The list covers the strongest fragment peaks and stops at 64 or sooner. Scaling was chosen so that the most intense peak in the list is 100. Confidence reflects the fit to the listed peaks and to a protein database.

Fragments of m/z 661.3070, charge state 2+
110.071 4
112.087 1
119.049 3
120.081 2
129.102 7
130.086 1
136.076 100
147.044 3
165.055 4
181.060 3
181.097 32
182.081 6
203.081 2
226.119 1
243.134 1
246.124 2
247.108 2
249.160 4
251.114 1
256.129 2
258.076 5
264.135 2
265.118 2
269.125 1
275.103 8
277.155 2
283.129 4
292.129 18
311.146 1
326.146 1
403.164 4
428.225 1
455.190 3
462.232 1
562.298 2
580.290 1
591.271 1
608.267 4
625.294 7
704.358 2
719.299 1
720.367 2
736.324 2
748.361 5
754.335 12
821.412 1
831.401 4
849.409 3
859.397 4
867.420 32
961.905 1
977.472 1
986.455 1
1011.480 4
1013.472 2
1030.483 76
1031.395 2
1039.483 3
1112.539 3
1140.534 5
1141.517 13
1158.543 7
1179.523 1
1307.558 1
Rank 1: YQYIERGETY
ID confidence: 0.99
PTMs: none | Formula: C60H84N14O20 | Calculated mass: 1320.5986 Da | Backbone bonds with an ion: 7 of 9 | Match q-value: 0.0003 | Protein match: Nexilin (NEXN, Q0ZGT2) | Organism: Homo sapiens | Measured neutral mass: 1320.599 Da | Stretches of unproven order: R6-E8
Fragment matches:
- imm. R-NH3, 112.09
- imm. Y, 136.08
- y1+, 182.08
- IE internal, 243.13
- YI-CO internal, 249.16
- a2+, 264.14
- y2-H2O+, 265.12
- b2-NH3+, 275.10
- YI internal, 277.16
- y2+, 283.13
- b2+, 292.13
- b3+, 455.19
- YIER internal, 562.30
- y5-NH3+, 608.27
- y5+, 625.29
- y6-H2O+, 736.32
- y6+, 754.34
- y7-H2O+, 849.41
- y7+, 867.42
- y8+, 1030.48
- b8+, 1039.48
- a9+, 1112.54
- b9+, 1140.53
- y9-NH3+, 1141.52
- y9+, 1158.54

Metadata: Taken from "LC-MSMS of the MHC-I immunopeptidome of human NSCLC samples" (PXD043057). Sample: Homo sapiens. Recorded for this sample: material: lung tumor tissue; clinical group: non-small cell lung carcinoma; extract: MHC class I immunoprecipitation (W6/32), eluted peptides. Which protease was used? None; the peptides were measured undigested. Analysis was carried out on orbitrap.